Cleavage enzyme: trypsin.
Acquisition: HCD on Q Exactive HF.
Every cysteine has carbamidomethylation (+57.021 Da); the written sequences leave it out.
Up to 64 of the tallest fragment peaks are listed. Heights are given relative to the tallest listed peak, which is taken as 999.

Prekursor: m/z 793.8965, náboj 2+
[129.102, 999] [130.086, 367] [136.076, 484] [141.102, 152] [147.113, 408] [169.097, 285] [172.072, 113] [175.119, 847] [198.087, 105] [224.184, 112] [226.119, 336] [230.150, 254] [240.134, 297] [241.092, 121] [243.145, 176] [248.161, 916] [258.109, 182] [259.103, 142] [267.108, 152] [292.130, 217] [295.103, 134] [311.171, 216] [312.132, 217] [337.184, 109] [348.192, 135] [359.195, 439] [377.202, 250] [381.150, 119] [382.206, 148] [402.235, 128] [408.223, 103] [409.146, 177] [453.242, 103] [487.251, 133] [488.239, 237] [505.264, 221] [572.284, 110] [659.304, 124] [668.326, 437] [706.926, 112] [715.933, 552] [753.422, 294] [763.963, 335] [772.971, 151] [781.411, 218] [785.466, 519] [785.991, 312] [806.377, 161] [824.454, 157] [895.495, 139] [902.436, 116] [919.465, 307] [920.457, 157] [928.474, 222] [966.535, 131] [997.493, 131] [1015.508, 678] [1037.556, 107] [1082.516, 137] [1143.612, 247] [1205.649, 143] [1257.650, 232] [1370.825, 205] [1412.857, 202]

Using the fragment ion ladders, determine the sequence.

The precursor at m/z 793.8965 with charge 2+ has a neutral mass of 1585.778 Da.

The y series goes from the C-terminus, and its starting value is water plus a proton (19.018):
y1 147.113: +128.095 = K
y2 248.161: +101.048 = T
y3 377.202: +129.041 = E
y4 505.264: +128.062 = Q
y5 668.326: +163.062 = Y
y6 781.411: +113.085 = L/I
y7 928.474: +147.063 = F
y8 1015.508: +87.034 = S
y9 1143.612: +128.104 = K
y10 1257.650: +114.038 = N
What remains between the final y ion and the whole peptide (MH+)? 329.14 = an unassigned stretch

Stepping through the b ions from the N-terminus, beginning from a proton (1.007):
b(n) 172.072: +171.065 = a gap consistent with G + N
b(n) 259.103: +87.031 = S
b(n) 572.284: +313.181 = an unassigned stretch
b(n) 659.304: +87.020 = S
b(n) 806.377: +147.073 = F
b(n) 919.465: +113.088 = L/I
b(n) 1082.516: +163.051 = Y

Joining the ladders at b 259.103 and y 1257.650: 71.04 = A

Sequence with mass gaps: [171.065 Da]SANKSFLYQETK. L = Leu or Ile.

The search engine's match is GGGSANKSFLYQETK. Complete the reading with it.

171.065 Da is GGG, whose residues add up to 171.064.
Total: 1585.774 Da calculated, 1585.778 Da from the precursor.

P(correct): 99%
Peak assignments:
* 147.113 = y1
* 248.161 = y2
* 377.202 = y3
* 505.264 = y4
* 668.326 = y5
* 781.411 = y6
* 928.474 = y7
* 1015.508 = y8
* 1143.612 = y9
* 1257.650 = y10
* 172.072 = b3
* 259.103 = b4
* 572.284 = b7
* 659.304 = b8
* 806.377 = b9
* 919.465 = b10
* 1082.516 = b11
* 129.102 = y1-H2O
* 130.086 = y1-NH3
* 230.150 = y2-H2O
* 359.195 = y3-H2O
* 487.251 = y4-H2O
* 488.239 = y4-NH3
* 997.493 = y8-H2O
* 241.092 = b4-H2O
* 312.132 = b5-H2O
* 902.436 = b10-NH3
* 243.145 = internal NK
* 258.109 = internal QE
* 292.130 = internal YQ
* 348.192 = internal SFL
* 136.076 = Y immonium